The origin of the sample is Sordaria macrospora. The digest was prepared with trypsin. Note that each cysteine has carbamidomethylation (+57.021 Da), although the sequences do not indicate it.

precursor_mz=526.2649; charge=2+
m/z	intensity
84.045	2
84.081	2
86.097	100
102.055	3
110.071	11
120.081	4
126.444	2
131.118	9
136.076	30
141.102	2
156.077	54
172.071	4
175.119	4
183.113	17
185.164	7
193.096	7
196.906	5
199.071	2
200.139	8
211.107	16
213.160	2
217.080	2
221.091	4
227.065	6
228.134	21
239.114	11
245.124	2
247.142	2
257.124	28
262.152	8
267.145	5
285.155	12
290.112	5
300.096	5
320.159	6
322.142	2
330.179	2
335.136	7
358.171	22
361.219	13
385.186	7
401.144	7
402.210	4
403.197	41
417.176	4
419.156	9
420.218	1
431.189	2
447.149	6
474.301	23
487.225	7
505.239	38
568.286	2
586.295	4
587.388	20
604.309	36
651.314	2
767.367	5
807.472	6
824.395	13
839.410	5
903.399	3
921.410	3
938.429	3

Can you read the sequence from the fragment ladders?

Since the precursor at m/z 526.2649 has charge 2+, its neutral mass is 1050.515 Da.

y series, C-terminal residue first, counted from water plus a proton (19.018):
y1 156.077: +137.059 = H
y2 257.124: +101.047 = T
y3 358.171: +101.047 = T
y4 505.239: +147.068 = F
y5 604.309: +99.070 = V
y6 767.367: +163.058 = Y
y7 824.395: +57.028 = G
y8 938.429: +114.034 = N
The last y ion falls 113.09 short of MH+, which corresponds to L/I

b series, N-terminal residue first, counted from a proton (1.007):
b2 228.134: +227.127 = perhaps A + R, or L/I + N, or Q + V (order unknown)
b3 285.155: +57.021 = G

The matched sequence, LNGYVFTTH, has a theoretical mass of 1050.513 Da. Caveat: nothing in these steps tells L from I.

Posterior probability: 99%
Explained peaks: immonium L/I 86.097, y1 156.077, y4 505.239, y5 604.309, immonium Y 136.076, y2 257.124, y3 358.171, b2 228.134, b2-NH3 211.107, y7 824.395, b3 285.155, immonium H 110.071, y2-H2O 239.114, a2 200.139, y4-H2O 487.225, internal-NGY 335.136, internal-GY-CO 193.096, internal-GYV 320.159, y6 767.367, b3-H2O 267.145, internal-NG 172.071, y5-H2O 586.295, internal-GY 221.091, immonium F 120.081, y8 938.429, y8-NH3 921.410, b4-NH3 431.189, internal-VF 247.142